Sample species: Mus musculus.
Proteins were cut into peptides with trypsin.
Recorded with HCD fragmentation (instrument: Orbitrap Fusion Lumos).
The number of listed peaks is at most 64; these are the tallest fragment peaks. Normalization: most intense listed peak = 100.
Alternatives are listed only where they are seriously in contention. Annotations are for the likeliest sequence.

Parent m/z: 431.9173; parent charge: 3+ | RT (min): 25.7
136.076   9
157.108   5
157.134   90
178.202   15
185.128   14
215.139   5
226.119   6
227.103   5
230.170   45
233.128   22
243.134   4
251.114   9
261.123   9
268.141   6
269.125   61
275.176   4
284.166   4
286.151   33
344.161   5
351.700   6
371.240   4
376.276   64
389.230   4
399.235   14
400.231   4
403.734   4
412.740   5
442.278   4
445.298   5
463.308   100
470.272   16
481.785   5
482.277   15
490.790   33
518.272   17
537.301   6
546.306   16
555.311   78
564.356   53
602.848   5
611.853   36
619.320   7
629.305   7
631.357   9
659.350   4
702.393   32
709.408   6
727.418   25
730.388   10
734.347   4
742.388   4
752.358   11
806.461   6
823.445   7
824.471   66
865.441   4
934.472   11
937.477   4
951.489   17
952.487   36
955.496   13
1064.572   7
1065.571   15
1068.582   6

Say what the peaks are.
463.31: y2, 157.13: a2, 555.31: y7++, 824.47: y5, 376.28: y1, 564.36: y3, 230.17: intact tag, 611.85: y8++, 490.79: y6++, 286.15: internal-ER, 702.39: a6, 727.42: y4, 233.13: internal-PY-CO, 518.27: internal-RPYT, 546.31: y7-H2O++, 470.27: b4, 482.28: y6-NH3++, 185.13: b2, 399.24: internal-LER, 730.39: b6, 261.12: internal-PY, 136.08: imm. Y, 806.46: y5-H2O, 268.14: internal-ER-H2O, 709.41: y4-H2O, 481.79: y6-H2O++, 412.74: y5++, 215.14: internal-LE-CO, 602.85: y8-H2O++, 445.30: y2-H2O, 243.13: internal-LE, 442.28: a4, 403.73: y5-H2O++, 284.17: b5++

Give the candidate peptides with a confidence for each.
1. ALERPYTSK(tmt): very high, 99%